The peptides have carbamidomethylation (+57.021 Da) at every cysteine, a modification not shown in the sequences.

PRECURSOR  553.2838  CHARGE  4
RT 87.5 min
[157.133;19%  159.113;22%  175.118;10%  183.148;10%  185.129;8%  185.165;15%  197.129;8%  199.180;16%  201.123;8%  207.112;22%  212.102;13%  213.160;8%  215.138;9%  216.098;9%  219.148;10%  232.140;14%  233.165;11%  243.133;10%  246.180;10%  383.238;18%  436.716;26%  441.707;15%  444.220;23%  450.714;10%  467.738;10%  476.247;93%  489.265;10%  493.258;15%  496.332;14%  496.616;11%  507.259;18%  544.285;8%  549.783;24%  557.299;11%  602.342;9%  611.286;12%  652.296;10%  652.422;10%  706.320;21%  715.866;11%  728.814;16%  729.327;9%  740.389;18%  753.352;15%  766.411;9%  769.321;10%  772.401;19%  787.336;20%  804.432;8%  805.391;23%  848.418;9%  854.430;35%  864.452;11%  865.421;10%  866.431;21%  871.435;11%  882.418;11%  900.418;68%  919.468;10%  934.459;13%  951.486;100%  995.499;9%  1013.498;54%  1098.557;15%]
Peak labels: 185.165 LV-28 internal; 212.102 PN internal; 213.160 LV internal; 246.180 y2; 383.238 y3; 441.707 b9-18^2; 450.714 b9^2; 467.738 y8-17^2; 476.247 y8^2; 507.259 b10^2; 549.783 y9^2; 740.389 y6; 769.321 b8-18; 787.336 b8; 854.430 y7; 882.418 b9-18; 900.418 b9; 934.459 y8-17; 951.486 y8; 995.499 b10-18; 1013.498 b10; 1098.557 y9
Match: FTDHGATGLLVFPNEDLHVK [99%]
Molecular formula: C101H152N26O30 | Monoisotopic mass: 2209.1168 Da | Cleavages seen: 9 of 19 | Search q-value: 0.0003 | Species: Cricetulus griseus | Cleavage: one end was not made by the enzyme | Order not shown by the fragments: F1-G8, E15-L17, V19-K20

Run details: The specimen is from Cricetulus griseus. Conditions of this sample: strain: CHO-K1 (monoclonal antibody producing); material: cells; medium: SFM-II; treatment: temperature shift to 31 °C. Digestion: trypsin. The mass spectrometer used was Orbitrap Eclipse, with HCD as the fragmentation method.